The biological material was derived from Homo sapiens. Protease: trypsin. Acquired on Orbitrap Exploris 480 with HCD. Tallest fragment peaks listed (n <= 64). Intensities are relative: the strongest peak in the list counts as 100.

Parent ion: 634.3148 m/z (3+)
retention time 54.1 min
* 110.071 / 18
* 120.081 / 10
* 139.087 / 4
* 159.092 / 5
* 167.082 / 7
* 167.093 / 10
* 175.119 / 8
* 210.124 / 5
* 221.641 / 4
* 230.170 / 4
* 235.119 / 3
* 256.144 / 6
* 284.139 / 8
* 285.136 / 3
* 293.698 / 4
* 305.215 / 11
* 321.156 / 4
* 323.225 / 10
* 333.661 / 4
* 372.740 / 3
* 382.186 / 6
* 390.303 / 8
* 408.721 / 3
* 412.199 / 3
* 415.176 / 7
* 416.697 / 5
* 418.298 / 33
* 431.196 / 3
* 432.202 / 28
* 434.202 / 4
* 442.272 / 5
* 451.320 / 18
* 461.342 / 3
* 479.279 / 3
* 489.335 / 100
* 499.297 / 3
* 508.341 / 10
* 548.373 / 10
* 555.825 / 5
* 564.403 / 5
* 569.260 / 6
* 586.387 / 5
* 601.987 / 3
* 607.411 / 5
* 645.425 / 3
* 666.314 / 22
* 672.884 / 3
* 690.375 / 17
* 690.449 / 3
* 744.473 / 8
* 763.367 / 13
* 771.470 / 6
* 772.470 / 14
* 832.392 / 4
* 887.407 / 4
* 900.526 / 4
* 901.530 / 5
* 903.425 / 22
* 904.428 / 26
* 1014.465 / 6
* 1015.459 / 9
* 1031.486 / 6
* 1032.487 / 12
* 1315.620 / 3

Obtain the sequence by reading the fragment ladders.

Precursor neutral mass is 1899.923 Da (m/z 634.3148, charge state 3+).

Take water plus a proton (19.018) as the start and read the y series from the C-terminus:
y1 175.119: +156.101 = R
y3 432.202: +257.083 = a gap, perhaps C(+57.02) + P, or E + Q
y4 569.260: +137.058 = H
y5 666.314: +97.054 = P
y6 763.367: +97.053 = P
From the last y ion to the whole peptide (MH+): 1137.56 = a gap of unknown composition

b ladder, read from the N-terminal end, beginning with a proton (1.007):
b1 418.298: +417.291 = L/I with the terminal +304.21
b2 489.335: +71.037 = A
b3 586.387: +97.052 = P
b4 772.470: +186.083 = W
b5 900.526: +128.056 = Q

Across the two ladders, b 900.526 to the complement of y 763.367: 238.04 = a gap of unknown composition

Partial sequence: (+304.21)-LAPWQ{238.04}PPH{257.083}R. Read L as L or I.

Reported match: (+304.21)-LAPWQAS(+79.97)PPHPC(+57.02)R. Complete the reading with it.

AS(+79.97) accounts for the 238.04 gap (calc. 238.035).
PC(+57.02) accounts for the 257.083 gap (calc. 257.083).
Its calculated mass is 1899.914 Da, and the precursor gives 1899.923.

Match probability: 0.99
Identified fragments: immonium H 110.071, immonium W 159.092, y1 175.119, internal PH 235.119, internal PW-CO 256.144, internal PW 284.139, y4 2+ 285.136, intact tag 305.215, y5 2+ 333.661, y6 2+ 382.186, a1 390.303, internal PWQ 412.199, y3-NH3 415.176, y7-H3PO4 2+ 416.697, b1 418.298, y3 432.202, a2 461.342, b2 489.335, y4 569.260, b3 586.387, y5 666.314, a4 744.473, y6 763.367, b4 772.470, y7-H3PO4 832.392, b5 900.526, y8-H3PO4 903.425, y9-H3PO4 1031.486